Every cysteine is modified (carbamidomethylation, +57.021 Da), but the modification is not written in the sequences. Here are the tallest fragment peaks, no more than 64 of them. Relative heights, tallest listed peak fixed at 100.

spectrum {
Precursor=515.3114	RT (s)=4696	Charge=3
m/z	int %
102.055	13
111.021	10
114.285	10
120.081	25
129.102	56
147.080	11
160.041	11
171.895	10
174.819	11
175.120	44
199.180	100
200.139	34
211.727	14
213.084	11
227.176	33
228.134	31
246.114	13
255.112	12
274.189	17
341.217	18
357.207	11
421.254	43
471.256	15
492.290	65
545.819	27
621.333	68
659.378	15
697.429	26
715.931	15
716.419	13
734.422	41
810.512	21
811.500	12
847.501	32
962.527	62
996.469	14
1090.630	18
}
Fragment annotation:
y(1)	175.120
y(2)	274.189
y(3)	421.254
y(4)	492.290
y(5)	621.333
y(6)	734.422
y(7)	847.501
y(8)	962.527
y(9)	1090.630
y(9)^2+	545.819
y(11)^2+	659.378
y(12)^2+	715.931
b(2)	227.176
b(3)	341.217
b(6)	697.429
b(7)	810.512
y(6)-18	716.419
a(2)	199.180
internal-LN-28	200.139
internal-LN	228.134
internal-NLKD	471.256
E immonium	102.055
F immonium	120.081
Sequences that fit:
1. ILNLKDLLEAFVR (0.99)
Theoretical neutral mass: 1542.9134 Da
Explained intensity: 79%
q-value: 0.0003
Precursor neutral mass: 1542.912 Da

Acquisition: Protease for the digest: trypsin.